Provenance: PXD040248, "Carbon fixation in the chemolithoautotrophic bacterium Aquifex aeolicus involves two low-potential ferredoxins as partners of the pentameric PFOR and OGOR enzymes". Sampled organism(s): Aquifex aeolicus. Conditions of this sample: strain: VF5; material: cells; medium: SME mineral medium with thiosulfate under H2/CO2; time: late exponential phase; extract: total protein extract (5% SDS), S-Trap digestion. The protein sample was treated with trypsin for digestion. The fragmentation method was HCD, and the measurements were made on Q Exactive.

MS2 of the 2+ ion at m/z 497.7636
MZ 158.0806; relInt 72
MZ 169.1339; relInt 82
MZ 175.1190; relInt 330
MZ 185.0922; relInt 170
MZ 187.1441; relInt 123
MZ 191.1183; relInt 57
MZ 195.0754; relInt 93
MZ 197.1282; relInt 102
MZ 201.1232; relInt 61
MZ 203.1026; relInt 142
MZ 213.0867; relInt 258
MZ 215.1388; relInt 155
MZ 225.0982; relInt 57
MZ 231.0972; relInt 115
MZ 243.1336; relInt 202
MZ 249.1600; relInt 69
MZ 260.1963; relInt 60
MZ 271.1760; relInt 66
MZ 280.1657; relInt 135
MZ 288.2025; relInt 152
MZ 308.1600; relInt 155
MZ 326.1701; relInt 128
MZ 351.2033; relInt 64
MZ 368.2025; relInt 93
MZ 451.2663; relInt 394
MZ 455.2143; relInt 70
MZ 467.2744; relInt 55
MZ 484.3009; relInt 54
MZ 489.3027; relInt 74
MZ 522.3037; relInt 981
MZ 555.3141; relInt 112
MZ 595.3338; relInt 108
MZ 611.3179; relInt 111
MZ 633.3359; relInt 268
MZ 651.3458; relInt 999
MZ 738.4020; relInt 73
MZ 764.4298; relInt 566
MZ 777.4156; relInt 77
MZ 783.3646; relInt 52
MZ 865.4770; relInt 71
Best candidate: ETLEAYIR
Assignment confidence: 99%
Could also be: none
Intensity explained: 73%
Cleavages seen: 7 of 7
Protein: Ribonuclease Y (rny, O67622)
Residues: 474-481
Measured neutral mass: 993.513 Da
Stretches of unproven order: none
Peak assignments: y1 = 175.12, y2 = 288.20, y3 = 451.27, y4 = 522.30, y5 = 651.35, y6 = 764.43, y7 = 865.48, b2 = 231.10, y2-17 = 271.18, y5-18 = 633.34, b2-18 = 213.09, b3-18 = 326.17, b4-18 = 455.21, a2 = 203.10, TL-28 internal = 187.14, TL-18 internal = 197.13, TL internal = 215.14, LE internal = 243.13